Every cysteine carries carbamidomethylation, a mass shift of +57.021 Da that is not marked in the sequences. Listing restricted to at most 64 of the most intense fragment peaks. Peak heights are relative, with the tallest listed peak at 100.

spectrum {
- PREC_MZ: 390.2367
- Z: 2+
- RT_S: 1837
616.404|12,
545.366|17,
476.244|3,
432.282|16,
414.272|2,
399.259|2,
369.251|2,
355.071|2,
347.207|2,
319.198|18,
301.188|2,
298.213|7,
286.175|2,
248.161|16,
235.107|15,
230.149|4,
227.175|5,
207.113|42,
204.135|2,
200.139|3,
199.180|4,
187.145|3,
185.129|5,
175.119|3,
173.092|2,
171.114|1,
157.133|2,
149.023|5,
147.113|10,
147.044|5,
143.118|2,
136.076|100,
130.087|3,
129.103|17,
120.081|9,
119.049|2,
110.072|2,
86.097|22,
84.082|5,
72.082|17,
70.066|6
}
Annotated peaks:
y1 +K 147.113
y2 +T 248.161
y3 +A 319.198
y4 +L 432.282
y5 +I 545.366
y6 +A 616.404
b2 +YA 235.107
y1-H2O 129.103
y1-NH3 130.087
y2-H2O 230.149
y3-H2O 301.188
y4-H2O 414.272
a2 207.113
internal AI-CO 157.133
internal AT 173.092
internal AI 185.129
internal IL-CO 199.180
internal IL 227.175
internal LAT 286.175
internal AIL 298.213
internal AILA 369.251
internal ILAT 399.259
immonium K-NH3 84.082
immonium L/I 86.097
immonium Y 136.076
Candidate: YAILATK, secure
Modifications: none; Elemental formula: C37H62N8O10; Mass error: -0.1 ppm; Bonds covered: 6 of 6; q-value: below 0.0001; Source protein: Large ribosomal subunit protein bL9 (rplI, Q0RAR7); Location: 35-41; Protein's organism: Frankia alni

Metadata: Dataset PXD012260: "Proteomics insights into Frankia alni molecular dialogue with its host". Sampled organism(s): Frankia alni ACN14a. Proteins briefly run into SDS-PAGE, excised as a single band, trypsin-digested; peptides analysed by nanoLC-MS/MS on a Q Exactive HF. Conditions of this sample: strain: ACN14a. Digested with trypsin.